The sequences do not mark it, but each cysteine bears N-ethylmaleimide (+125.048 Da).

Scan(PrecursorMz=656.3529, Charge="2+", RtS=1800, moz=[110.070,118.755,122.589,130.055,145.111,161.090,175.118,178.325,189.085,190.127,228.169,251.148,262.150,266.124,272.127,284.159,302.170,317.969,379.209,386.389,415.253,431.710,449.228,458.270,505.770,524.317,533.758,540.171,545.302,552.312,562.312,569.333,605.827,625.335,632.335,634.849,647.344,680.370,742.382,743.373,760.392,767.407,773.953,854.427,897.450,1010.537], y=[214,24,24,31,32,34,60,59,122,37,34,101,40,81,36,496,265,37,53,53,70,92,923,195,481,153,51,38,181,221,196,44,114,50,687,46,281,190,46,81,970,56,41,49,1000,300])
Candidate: TSILHQSSPVSR - very strong, 99%
PTMs: none
Chemical formula: C55H94N18O19
Calculated monoisotopic mass: 1310.6943 Da
Mass error: -2.3 ppm
Intensity explained: 90%
Observed mass: 1310.691 Da
Assigned peaks:
y8: 897.450
y7: 760.392
y8++: 449.228
y6: 632.335
b3-H2O: 284.159
y9++: 505.770
y9: 1010.537
prec-H2O++: 647.344
b3: 302.170
b5: 552.312
immonium H: 110.070
y10++: 562.312
y4: 458.270
b6: 680.370
y5: 545.302
a5: 524.317
b2: 189.085
y11++: 605.827
LH internal: 251.148
HQ internal: 266.124
b4: 415.253
y1: 175.118
b7: 767.407
LHQ internal: 379.209
b8: 854.427
y7-H2O: 742.382
y2: 262.150
a2: 161.090

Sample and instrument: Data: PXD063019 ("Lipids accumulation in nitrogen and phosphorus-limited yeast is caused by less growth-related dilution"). The study's record names Yarrowia lipolytica and Rhodotorula toruloides. Experimental condition: strain: IFO0880; material: cells; method: label-free data-dependent acquisition, Orbitrap Fusion Lumos. Proteins were proteolysed with trypsin. Peptide fragmentation: HCD.